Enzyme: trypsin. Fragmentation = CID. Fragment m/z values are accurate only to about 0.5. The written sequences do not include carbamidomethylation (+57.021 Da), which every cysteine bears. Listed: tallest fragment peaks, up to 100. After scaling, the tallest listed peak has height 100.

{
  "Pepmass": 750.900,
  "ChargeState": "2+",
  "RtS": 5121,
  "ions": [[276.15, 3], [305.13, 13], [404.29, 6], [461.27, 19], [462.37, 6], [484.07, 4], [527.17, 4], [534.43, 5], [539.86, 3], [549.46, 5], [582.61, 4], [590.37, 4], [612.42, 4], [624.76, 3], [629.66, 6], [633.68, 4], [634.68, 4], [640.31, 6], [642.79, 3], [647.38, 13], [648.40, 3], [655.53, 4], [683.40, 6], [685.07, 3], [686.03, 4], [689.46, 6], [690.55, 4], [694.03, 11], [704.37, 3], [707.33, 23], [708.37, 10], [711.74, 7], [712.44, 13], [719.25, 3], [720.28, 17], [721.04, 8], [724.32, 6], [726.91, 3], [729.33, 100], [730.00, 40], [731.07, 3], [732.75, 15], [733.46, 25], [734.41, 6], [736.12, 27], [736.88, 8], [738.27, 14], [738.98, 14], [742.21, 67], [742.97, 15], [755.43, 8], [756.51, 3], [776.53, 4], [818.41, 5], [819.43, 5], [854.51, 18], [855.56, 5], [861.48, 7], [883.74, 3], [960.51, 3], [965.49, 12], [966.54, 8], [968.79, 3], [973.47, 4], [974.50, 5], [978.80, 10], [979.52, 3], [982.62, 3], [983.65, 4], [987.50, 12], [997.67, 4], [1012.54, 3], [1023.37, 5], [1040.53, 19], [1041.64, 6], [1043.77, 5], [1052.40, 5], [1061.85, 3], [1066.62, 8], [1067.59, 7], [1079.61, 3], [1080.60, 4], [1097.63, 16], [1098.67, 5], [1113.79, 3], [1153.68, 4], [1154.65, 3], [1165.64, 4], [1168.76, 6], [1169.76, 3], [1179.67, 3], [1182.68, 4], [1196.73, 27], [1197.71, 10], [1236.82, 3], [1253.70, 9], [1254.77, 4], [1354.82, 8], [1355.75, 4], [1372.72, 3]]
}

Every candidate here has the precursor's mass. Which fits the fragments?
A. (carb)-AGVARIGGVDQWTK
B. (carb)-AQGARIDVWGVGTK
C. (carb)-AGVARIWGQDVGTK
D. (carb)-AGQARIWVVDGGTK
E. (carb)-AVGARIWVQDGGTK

Answer: B, (carb)-AQGARIDVWGVGTK.

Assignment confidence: 0.90
Annotation:
305.13  y3
404.29  y4
461.27  y5
462.37  y5 isotope
612.42  a6
640.31  b6
647.38  y6
648.40  y6 isotope
694.03  y13²⁺
729.33  y7-NH3
742.21  precursor-H2O²⁺
755.43  b7
756.51  b7 isotope
854.51  b8
855.56  b8 isotope
861.48  y8
974.50  y9
1012.54  a9
1040.53  b9
1041.64  b9 isotope
1079.61  b10-H2O
1080.60  b10-NH3
1097.63  b10
1098.67  b10 isotope
1179.67  b11-NH3
1196.73  b11
1197.71  b11 isotope
1253.70  b12
1254.77  b12 isotope
1354.82  b13
1355.75  b13 isotope